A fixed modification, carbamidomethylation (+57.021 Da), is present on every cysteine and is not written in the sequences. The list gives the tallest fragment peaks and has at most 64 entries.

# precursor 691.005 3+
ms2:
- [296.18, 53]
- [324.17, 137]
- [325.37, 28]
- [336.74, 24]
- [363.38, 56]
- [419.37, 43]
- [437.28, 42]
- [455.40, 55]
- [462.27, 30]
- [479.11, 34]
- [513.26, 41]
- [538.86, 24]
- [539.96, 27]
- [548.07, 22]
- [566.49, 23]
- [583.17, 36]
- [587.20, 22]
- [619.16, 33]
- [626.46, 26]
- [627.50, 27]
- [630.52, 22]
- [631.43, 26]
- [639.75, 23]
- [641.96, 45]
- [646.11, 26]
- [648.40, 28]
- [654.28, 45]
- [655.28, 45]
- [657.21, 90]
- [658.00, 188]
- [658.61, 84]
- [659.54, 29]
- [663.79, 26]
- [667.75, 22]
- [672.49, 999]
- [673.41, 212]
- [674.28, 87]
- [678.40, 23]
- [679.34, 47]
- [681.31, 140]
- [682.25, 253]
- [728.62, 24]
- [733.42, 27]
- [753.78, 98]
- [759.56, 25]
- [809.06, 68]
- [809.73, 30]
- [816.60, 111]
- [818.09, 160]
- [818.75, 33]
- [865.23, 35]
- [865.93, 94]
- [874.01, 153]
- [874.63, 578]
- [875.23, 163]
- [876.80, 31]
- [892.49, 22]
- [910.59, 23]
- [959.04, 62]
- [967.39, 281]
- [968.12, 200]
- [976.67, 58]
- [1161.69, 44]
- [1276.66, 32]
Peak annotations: 363.38: y3+ +STR | 462.27: y4+ +V | 672.49: y6+ +PL | 759.56: y7+ +S | 816.60: y8+ +G | 976.67: y9+ +C | 1161.69: y11+ +GQ | 1276.66: y12+ +D | 753.78: y14++ +TK | 818.09: y15++ +Q(deam) | 874.63: y16++ +I | 324.17: b2+ +HW | 437.28: b3+ +I | 566.49: b4+ +Q(deam) | 910.59: b7+ +TKD | 657.21: b11++ | 892.49: b7-H2O+ | 296.18: a2+ | 967.39: b8+ or y17++ | 673.41: y6+ iso1
Rank 1: HWIQ(deam)TKDGQCGSPLVSTR
Estimated confidence: moderate, 80%
Other contenders: HWIQTKDGQ(deam)CGSPLVSTR (very low, 15%)

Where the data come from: Digestion enzyme: trypsin. Acquisition details: instrument LTQ Orbitrap, fragmentation CID. Fragments were measured at unit resolution, so match them within 0.5 m/z.